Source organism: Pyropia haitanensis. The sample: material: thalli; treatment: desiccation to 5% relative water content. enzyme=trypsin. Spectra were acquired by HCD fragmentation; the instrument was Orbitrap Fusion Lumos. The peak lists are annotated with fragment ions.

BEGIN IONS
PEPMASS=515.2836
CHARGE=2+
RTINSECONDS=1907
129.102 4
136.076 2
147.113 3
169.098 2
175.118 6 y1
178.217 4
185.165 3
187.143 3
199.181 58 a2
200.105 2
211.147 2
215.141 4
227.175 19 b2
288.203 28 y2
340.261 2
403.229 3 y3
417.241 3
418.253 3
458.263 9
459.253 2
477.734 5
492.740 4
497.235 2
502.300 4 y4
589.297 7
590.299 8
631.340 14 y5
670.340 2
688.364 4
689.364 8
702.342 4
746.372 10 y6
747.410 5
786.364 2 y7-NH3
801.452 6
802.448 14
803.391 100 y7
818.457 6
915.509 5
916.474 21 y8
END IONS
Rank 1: LLGDEVDLR
Estimated probability: 0.99
PTMs: none | Elemental formula: C44H76N12O16 | Calculated mass: 1028.5502 Da | Precursor mass error: +2.4 ppm | Explained intensity: 67% | Cleavages seen: 8 of 8 | Protein match: Uncharacterized protein (I4F81_003668, A0ACC3BTQ0) | Residues: 137-145 | Order taken from the database: none
Likely interfering peptide: LILVGDGGVGK [z=2] - 147.11: y1; 340.26: b3; 589.30: y7; 688.36: y8; 801.45: y9